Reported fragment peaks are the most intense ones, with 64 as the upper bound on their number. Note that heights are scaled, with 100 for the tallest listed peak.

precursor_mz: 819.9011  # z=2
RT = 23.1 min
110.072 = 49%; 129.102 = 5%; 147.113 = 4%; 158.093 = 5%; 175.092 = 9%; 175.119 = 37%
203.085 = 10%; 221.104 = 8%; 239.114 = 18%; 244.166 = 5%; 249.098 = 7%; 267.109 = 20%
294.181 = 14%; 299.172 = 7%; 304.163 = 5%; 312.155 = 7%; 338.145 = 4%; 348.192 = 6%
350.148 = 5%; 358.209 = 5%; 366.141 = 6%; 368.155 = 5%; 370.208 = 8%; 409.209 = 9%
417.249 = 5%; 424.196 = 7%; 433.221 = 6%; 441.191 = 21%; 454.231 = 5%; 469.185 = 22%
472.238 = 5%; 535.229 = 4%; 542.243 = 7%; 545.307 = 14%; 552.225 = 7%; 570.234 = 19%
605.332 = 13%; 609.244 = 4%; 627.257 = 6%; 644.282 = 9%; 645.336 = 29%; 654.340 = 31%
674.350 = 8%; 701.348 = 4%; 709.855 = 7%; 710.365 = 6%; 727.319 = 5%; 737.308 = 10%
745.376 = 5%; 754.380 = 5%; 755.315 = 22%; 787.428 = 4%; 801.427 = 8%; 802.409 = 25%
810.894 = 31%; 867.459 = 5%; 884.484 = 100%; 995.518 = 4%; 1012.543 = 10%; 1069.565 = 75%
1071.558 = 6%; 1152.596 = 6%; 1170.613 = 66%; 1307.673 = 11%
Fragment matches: 175.119 (y1) | 304.163 (y2) | 417.249 (y3) | 545.307 (y4) | 674.350 (y5) | 787.428 (y6) | 884.484 (y7) | 1012.543 (y8) | 1069.565 (y9) | 1170.613 (y10) | 1307.673 (y11) | 654.340 (y11(2+)) | 754.380 (y13(2+)) | 203.085 (b2) | 469.185 (b4) | 570.234 (b5) | 627.257 (b6) | 755.315 (b7) | 158.093 (y1-NH3) | 867.459 (y7-NH3) | 995.518 (y8-NH3) | 1152.596 (y10-H2O) | 645.336 (y11-H2O(2+)) | 709.855 (y12-H2O(2+)) | 745.376 (y13-H2O(2+)) | 552.225 (b5-H2O) | 609.244 (b6-H2O) | 737.308 (b7-H2O) | 175.092 (a2) | 441.191 (a4) | 542.243 (a5) | 727.319 (a7) | 810.894 (prec-H2O(2+)) | 221.104 (internal HT-H2O) | 239.114 (internal HT) | 249.098 (internal EH-H2O) | 267.109 (internal EH) | 338.145 (internal AEH) | 350.148 (internal EHT-H2O) | 368.155 (internal EHT) | 424.196 (internal HTGQ) | 110.072 (immonium H)
Proposed peptide: MAEHTGQPLEQIER
Confidence: 99%
PTMs: none
Precursor mass error: +2.7 ppm
Explained intensity: 81%
Bond coverage: 13 of 13
Precursor neutral mass: 1637.788 Da
Order not shown by the fragments: none

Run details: Digested with trypsin. Data acquired on Q Exactive.